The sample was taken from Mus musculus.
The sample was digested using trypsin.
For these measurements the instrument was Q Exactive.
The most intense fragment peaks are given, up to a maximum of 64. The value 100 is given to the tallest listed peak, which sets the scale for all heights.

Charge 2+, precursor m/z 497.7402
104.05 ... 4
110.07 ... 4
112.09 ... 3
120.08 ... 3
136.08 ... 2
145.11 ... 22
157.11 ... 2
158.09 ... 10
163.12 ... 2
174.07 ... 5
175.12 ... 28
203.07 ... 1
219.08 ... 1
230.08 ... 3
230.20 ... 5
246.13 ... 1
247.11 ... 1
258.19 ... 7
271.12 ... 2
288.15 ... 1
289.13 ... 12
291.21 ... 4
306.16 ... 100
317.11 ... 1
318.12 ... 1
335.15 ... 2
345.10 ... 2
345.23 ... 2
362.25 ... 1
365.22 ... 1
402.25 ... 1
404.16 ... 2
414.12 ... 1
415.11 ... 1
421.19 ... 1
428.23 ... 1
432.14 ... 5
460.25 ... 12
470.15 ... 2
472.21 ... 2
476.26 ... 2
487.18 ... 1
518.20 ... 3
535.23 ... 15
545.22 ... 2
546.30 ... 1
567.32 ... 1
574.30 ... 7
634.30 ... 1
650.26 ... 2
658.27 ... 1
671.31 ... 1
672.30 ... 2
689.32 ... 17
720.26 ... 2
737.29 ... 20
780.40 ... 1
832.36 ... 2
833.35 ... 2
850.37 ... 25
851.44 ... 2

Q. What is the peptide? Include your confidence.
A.
  [iTRAQ4plex]-ISDNDMR: almost certain

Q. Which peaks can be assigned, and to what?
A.
175.12,y1
306.16,y2
421.19,y3
535.23,y4
650.26,y5
737.29,y6
258.19,b1
345.23,b2
460.25,b3
574.30,b4
689.32,b5
157.11,y1-H2O
158.09,y1-NH3
288.15,y2-H2O
289.13,y2-NH3
404.16,y3-NH3
518.20,y4-NH3
720.26,y6-NH3
671.31,b5-H2O
672.30,b5-NH3
230.20,a1
546.30,a4
203.07,int SD
230.08,int DN
317.11,int SDN
345.10,int DND
432.14,int SDND
104.05,Imm-M
112.09,Imm-R-NH3
145.11,tag ion

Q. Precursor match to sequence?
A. Expected m/z 497.7408; deviation -1.3 ppm.

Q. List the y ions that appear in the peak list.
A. y1, y2, y3, y4, y5 and y6.